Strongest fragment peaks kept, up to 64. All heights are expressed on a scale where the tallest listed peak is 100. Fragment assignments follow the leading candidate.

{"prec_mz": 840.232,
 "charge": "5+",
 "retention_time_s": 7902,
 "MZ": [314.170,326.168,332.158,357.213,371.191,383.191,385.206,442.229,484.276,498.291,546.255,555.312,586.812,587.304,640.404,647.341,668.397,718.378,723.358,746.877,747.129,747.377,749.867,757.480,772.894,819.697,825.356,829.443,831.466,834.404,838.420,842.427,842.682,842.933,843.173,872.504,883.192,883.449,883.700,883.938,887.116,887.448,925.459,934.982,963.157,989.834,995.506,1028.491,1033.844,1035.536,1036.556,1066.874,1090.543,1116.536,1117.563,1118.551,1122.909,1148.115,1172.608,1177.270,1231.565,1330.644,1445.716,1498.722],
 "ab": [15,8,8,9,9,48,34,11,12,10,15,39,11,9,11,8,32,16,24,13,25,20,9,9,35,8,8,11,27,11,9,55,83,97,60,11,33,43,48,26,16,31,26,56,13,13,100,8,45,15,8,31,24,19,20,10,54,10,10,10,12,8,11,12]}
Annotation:
- IAE internal, 314.170
- YPA internal, 332.158
- y3-NH3, 357.213
- AELG internal, 371.191
- PAVD internal, 383.191
- b4, 385.206
- b5, 498.291
- b6, 555.312
- y10++, 586.812
- a7, 640.404
- b7, 668.397
- y13++, 723.358
- y7, 757.480
- y14++, 772.894
- y15++, 829.443
- b8, 831.466
- y8, 872.504
- y24+++, 887.116
- y24+++ isotope, 887.448
- y25+++, 925.459
- y17++, 934.982
- y26+++, 963.157
- y27+++, 995.506
- y28+++, 1033.844
- y29+++, 1066.874
- y30+++, 1090.543
- y31+++, 1122.909
- y10, 1172.608
- y32+++, 1177.270
- y13, 1445.716
Suggested sequence: AIAELGIYPAVDPLDSTSRIMDPNIVGSEHYDVARGVQK, probability 0.98
Modifications: none
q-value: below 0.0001
Measured neutral mass: 4196.124 Da
Order not fixed by the main ion series: A1-E4, S16-D22, P23-N24, G27-E29, H30-Y31, V33-K39

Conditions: Species in the dataset: Homo sapiens and Mus musculus. enzyme=trypsin. The instrument in this experiment was Q Exactive.